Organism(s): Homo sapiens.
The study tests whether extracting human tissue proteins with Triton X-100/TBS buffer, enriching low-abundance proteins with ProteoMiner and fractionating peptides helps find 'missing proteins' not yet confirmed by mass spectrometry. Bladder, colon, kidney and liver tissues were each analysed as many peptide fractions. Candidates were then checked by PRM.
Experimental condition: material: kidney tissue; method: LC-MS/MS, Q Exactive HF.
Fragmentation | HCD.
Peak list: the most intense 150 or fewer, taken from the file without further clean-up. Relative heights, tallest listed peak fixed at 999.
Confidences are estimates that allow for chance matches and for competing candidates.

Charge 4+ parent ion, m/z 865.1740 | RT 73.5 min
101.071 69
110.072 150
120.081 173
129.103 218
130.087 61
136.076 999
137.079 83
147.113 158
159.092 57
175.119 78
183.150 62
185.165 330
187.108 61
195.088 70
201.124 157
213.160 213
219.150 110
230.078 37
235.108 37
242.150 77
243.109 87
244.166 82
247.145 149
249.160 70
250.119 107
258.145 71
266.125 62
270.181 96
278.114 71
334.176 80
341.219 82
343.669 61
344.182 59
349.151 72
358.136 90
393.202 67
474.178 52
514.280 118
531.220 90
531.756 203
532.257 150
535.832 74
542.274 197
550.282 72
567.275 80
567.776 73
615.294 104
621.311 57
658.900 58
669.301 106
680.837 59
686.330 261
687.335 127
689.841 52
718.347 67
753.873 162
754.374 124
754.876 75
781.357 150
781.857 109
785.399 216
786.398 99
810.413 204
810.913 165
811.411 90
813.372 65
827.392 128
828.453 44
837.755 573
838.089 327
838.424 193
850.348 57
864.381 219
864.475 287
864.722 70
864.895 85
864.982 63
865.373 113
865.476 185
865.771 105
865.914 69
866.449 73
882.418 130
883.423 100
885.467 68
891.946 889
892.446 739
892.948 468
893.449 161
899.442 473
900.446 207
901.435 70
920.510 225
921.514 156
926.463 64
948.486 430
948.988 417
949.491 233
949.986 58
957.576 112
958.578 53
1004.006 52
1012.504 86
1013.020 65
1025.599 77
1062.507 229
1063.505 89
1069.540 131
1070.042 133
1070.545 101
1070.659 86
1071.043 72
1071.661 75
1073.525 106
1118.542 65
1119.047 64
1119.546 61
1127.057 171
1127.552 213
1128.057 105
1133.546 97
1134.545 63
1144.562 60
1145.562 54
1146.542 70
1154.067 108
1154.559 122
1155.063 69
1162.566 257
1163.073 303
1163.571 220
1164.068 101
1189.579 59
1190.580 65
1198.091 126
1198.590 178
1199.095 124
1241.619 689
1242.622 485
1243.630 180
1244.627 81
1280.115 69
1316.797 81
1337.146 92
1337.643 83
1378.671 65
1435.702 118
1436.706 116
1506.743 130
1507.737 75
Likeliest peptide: VLGAC[Carbamidomethyl]NAVNYAADNQIYIAGHPAFVNYSTSQK picked at isotope +1
Estimated confidence: 90%
PTMs: carbamidomethylation on C5; Chemical formula: C153H230N42O48S; Monoisotopic mass: 3455.6568 Da; Backbone bonds with an ion: 25 of 31; Source protein: Heterogeneous nuclear ribonucleoprotein L (HNRNPL, P14866)
Marked peaks:
101.071,imm(Q)
110.072,imm(H)
120.081,imm(F)
129.103,y1-H2O
130.087,y1-NH3
136.076,imm(Y)
137.079,imm(Y) isotope
147.113,y1
185.165,a2
195.088,int(GH)
213.160,b2
219.150,int(FV-CO)
230.078,int(DN)
235.108,int(YA)
242.150,int(QI)
243.109,int(NQ)
247.145,int(FV)
250.119,int(NY-CO)
258.145,y2-NH3
266.125,int(AGH)
270.181,b3
278.114,int(NY)
341.219,b4
349.151,int(NYA)
358.136,int(DNQ)
550.282,y5
615.294,b6
621.311,y11++
669.301,b7-NH3
680.837,y12-H2O++
686.330,b7
687.335,b7 isotope
689.841,y12++
718.347,y13++
753.873,y14++
754.374,y14++ isotope
754.876,y14++ 2nd isotope
785.399,b8
786.398,b8 isotope
810.413,y15++
810.913,y15++ isotope
811.411,y15++ 2nd isotope
827.392,y7
882.418,b9-NH3
883.423,b9-NH3 isotope
891.946,y16++
892.446,y16++ isotope
892.948,y16++ 2nd isotope
893.449,y16++ 3rd isotope
899.442,b9
900.446,b9 isotope
926.463,y8
948.486,y17++
948.988,y17++ isotope
949.491,y17++ 2nd isotope
949.986,y17++ 3rd isotope
1004.006,y18-NH3++
1012.504,y18++
1062.507,b10
1063.505,b10 isotope
1069.540,y19++
1070.042,y19++ isotope
1070.545,y19++ 2nd isotope
1071.043,y19++ 3rd isotope
1073.525,y9
1118.542,y20-NH3++
1119.047,y20-NH3++ isotope
1119.546,y20-NH3++ 2nd isotope
1127.057,y20++
1127.552,y20++ isotope
1128.057,y20++ 2nd isotope
1133.546,b11
1134.545,b11 isotope
1144.562,y10
1145.562,y10 isotope
1154.067,y21-NH3++
1154.559,y21-NH3++ isotope
1155.063,y21-NH3++ 2nd isotope
1162.566,y21++
1163.073,y21++ isotope
1163.571,y21++ 2nd isotope
1164.068,y21++ 3rd isotope
1189.579,y22-NH3++
1198.091,y22++
1198.590,y22++ isotope
1199.095,y22++ 2nd isotope
1241.619,y11
1242.622,y11 isotope
1243.630,y11 2nd isotope
1244.627,y11 3rd isotope
1378.671,y12
1435.702,y13
1436.706,y13 isotope
1506.743,y14
1507.737,y14 isotope